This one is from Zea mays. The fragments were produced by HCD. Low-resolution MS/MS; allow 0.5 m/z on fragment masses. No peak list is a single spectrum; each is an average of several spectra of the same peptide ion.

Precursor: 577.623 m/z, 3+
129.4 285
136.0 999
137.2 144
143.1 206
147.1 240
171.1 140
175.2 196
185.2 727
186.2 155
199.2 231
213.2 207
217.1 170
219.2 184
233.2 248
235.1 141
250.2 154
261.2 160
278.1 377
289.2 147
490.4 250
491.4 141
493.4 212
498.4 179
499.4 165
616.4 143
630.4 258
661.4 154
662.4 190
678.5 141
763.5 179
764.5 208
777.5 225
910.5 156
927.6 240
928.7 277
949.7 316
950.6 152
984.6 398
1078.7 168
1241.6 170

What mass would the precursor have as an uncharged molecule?
A neutral mass of 1729.847 Da follows from (m/z − 1.00728) × 3.

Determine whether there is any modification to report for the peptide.
Negative.

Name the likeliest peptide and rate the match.
IVYNYETAFHGFAAK (confidence 99%)

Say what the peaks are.
147.1 = y1+; 289.2 = y3+; 493.4 = y5+; 630.4 = y6+; 777.5 = y7+; 949.7 = y9+; 1078.7 = y10+; 1241.6 = y11+; 678.5 = y12++; 213.2 = b2+; 490.4 = b4+; 764.5 = b6-H2O+; 185.2 = a2+; 136.0 = Imm-Y; 950.6 = y9+ M+1

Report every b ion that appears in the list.
b2 and b4.

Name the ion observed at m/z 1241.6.
It is y11+ at m/z 1241.6: the last 11 residues (YETAFHGFAAK), charge 1+.

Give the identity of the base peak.
The ion observed at m/z 136.0 is Imm-Y. It represents the immonium ion of tyrosine.